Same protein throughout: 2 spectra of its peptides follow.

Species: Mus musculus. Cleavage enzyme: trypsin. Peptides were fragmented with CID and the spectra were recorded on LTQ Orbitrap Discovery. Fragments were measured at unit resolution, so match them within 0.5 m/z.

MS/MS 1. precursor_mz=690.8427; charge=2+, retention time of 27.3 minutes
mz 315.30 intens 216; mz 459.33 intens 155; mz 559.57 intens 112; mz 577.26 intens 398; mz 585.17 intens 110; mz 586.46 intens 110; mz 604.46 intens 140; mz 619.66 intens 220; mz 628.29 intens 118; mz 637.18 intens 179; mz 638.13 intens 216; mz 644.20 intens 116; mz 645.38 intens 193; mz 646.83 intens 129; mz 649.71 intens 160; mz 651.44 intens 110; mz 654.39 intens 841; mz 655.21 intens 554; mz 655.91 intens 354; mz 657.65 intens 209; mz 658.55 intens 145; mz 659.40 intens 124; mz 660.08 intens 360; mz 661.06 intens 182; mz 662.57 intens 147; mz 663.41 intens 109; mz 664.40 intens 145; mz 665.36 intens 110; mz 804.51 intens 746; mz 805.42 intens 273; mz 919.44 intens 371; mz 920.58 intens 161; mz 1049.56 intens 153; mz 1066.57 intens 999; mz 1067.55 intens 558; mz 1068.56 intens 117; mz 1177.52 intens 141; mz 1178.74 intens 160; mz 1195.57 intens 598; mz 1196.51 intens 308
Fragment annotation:
- 315.30: b2
- 459.33: y4-17
- 577.26: b4
- 604.46: y5
- 804.51: y7
- 805.42: y7 13C
- 919.44: y8
- 920.58: y8 13C
- 1049.56: y9-17
- 1066.57: y9
- 1067.55: y9 13C
- 1195.57: y10
- 1196.51: y10 13C
Proposed sequence: [Carbamidomethyl]-KEFDISQQNSK (0.85)

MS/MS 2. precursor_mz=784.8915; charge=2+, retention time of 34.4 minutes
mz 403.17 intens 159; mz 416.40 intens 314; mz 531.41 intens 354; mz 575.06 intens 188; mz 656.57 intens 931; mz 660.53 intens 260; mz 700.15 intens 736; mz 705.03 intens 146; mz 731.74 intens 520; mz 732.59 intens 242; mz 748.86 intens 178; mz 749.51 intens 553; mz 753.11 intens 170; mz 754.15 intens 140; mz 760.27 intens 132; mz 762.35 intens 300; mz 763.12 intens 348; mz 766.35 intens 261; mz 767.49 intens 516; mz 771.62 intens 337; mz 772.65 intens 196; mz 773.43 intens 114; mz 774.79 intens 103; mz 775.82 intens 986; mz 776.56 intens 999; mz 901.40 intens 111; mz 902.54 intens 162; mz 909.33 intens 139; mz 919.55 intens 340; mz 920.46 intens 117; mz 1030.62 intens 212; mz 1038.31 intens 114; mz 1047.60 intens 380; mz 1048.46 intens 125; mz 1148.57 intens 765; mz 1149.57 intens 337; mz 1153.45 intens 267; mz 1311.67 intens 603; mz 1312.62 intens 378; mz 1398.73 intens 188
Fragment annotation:
- 403.17: b3-18
- 416.40: y3
- 531.41: y4
- 575.06: y9(2+)
- 656.57: y10(2+)
- 660.53: y5
- 700.15: y11(2+)
- 775.82: parent-18(2+)
- 902.54: y7-17
- 919.55: y7
- 920.46: y7 13C
- 1030.62: y8-17
- 1047.60: y8
- 1048.46: y8 13C
- 1148.57: y9
- 1149.57: y9 13C
- 1153.45: b9
- 1311.67: y10
- 1312.62: y10 13C
- 1398.73: y11
Proposed sequence: [Carbamidomethyl]-LSYTQQMEDLKR (0.85)

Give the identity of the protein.
Myosin-6 (Myh6, Q02566).